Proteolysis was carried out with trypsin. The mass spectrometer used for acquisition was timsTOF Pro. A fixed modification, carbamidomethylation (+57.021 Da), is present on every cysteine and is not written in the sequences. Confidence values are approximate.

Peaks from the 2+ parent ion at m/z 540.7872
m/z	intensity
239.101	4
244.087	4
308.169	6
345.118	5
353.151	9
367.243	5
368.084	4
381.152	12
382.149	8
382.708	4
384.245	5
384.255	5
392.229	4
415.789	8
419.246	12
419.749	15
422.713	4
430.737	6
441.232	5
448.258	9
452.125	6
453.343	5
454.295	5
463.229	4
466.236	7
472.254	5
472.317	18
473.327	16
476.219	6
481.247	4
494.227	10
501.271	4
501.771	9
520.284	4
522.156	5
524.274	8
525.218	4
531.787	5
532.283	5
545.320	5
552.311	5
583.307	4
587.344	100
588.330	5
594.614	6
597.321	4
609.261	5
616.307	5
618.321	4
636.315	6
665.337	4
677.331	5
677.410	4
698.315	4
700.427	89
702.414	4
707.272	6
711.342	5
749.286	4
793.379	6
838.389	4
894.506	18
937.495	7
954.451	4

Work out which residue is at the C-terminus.
R, arginine.

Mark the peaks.
y4+ (472.317), y5+ (587.344), y6+ (700.427), y7++ (419.246), y8+ (894.506), b3+ (244.087), b4+ (381.152), b5+ (494.227), b6+ (609.261), b8+ (793.379), y3-NH3+ (384.255), b5-H2O+ (476.219), a4+ (353.151), a5+ (466.236), precursor-H2O++ (531.787), precursor-NH3++ (532.283), internal GHL (308.169)

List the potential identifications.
{"GEGHLDALLR": "99%"}

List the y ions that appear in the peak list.
y4, y5, y6, y7 and y8.

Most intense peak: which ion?
Ion: y5+. m/z: 587.344. Corresponds to the last 5 residues (DALLR), charge 1+.